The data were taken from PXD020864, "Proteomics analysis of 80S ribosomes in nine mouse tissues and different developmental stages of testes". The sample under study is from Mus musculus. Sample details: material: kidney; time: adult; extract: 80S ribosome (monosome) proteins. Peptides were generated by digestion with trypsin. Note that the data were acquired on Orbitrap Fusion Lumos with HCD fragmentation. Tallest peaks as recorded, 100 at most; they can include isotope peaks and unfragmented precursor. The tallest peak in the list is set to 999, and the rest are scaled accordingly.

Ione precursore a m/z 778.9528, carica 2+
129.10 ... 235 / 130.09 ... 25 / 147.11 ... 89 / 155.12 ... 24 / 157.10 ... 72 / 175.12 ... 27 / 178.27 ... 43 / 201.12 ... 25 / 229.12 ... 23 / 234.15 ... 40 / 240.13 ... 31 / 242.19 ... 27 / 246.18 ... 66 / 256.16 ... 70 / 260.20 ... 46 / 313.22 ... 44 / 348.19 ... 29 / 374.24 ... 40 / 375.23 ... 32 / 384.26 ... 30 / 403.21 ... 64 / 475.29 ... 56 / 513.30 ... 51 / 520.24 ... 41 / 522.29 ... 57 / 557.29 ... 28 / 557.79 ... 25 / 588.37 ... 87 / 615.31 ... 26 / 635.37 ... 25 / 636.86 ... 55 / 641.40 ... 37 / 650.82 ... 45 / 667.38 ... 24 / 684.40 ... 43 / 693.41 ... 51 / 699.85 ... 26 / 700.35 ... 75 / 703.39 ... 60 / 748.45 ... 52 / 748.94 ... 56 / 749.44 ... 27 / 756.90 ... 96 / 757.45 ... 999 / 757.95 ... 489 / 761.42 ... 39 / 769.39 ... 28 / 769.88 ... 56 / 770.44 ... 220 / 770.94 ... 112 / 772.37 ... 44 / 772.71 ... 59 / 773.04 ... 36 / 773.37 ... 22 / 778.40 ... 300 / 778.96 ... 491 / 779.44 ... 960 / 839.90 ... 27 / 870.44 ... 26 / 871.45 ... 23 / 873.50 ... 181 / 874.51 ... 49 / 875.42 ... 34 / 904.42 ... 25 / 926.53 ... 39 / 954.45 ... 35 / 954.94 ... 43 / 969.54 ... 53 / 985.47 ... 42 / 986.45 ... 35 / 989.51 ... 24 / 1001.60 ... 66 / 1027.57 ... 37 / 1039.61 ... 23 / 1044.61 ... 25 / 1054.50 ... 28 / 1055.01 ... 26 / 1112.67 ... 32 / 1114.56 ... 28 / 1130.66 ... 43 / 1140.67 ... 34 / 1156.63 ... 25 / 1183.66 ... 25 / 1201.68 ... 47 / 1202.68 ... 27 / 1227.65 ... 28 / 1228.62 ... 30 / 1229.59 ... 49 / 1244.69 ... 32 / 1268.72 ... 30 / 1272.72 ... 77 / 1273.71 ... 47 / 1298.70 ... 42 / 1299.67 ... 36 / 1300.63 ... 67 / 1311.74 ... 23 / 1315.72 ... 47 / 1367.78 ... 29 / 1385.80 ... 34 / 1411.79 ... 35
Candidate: KLAAEK(+43.01)GIDLTQVK, good, 90%
Monoisotopic mass: 1555.8934 Da
Mass error: -1.5 ppm
Matched intensity: 24%
Cleavages seen: 11 of 13
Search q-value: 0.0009
Protein's organism: Mus musculus
Order not shown by the fragments: K1-L2, G7-I8
Fragment annotation:
129.10,y(1)-H2O
770.44,p-NH3^2
873.50,y(8)
770.94,p-NH3^2 iso1
147.11,y(1)
588.37,y(5)
256.16,int LAA
246.18,y(2)
703.39,y(6)
475.29,y(4)
969.54,b(9)
513.30,b(5)
874.51,y(8) iso1
1315.72,y(12)
313.22,b(3)
684.40,b(6)
1298.70,y(12)-NH3
374.24,y(3)
1027.57,y(9)-NH3
1411.79,y(13)-NH3
1244.69,y(11)
384.26,b(4)
1227.65,y(11)-NH3
242.19,b(2)
1183.66,b(11)
1156.63,y(10)-NH3
1044.61,y(9)
130.09,y(1)-NH3
667.38,b(6)-NH3
1311.74,b(12)